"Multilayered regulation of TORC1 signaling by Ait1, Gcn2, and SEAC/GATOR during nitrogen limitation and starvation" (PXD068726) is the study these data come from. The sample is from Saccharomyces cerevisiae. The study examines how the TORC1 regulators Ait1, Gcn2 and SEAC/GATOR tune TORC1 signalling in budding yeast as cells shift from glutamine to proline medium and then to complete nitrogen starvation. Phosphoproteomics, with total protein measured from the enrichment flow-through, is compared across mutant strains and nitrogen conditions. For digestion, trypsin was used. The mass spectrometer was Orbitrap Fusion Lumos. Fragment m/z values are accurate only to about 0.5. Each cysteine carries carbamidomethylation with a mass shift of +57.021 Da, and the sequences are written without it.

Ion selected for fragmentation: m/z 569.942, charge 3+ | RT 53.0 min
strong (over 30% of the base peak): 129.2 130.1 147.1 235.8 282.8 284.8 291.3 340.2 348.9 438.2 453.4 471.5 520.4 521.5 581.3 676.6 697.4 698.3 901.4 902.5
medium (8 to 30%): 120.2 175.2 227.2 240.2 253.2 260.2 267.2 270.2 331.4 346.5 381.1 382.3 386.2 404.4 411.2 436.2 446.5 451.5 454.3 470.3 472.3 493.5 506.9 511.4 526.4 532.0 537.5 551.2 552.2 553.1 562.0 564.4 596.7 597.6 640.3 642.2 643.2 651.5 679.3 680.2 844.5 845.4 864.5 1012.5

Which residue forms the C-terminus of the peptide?
The residue is lysine (K).

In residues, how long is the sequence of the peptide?
14 amino acid residues.

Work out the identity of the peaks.
y1+ +K at 147.1, y2+ +I at 260.2, y4+ +HE at 526.4, y5+ +N at 640.3, y6+ +G at 697.4, y7+ +F at 844.5, y8+ +G at 901.4, y8++ at 451.5, b2+ +IR at 270.2, b4+ +S[+79.9663]N at 551.2, b5+ +Q at 679.3, b5++ at 340.2, b6++ +Q at 404.4, b7+ +G at 864.5, y1-H2O+ at 129.2, y9-NH3+ at 1012.5, b4-H3PO4++ at 227.2, b5-H3PO4+ at 581.3, b5-H3PO4++ at 291.3, precursor-H3PO4+++ at 537.5, immonium F at 120.2, y8+ isotope at 902.5

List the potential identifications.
{"IRS[+79.9663]NQQGFGNHEIK": "high"}

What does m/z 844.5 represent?
The peak at m/z 844.5 is assigned to y7+, which represents the last 7 residues (FGNHEIK), charge 1+.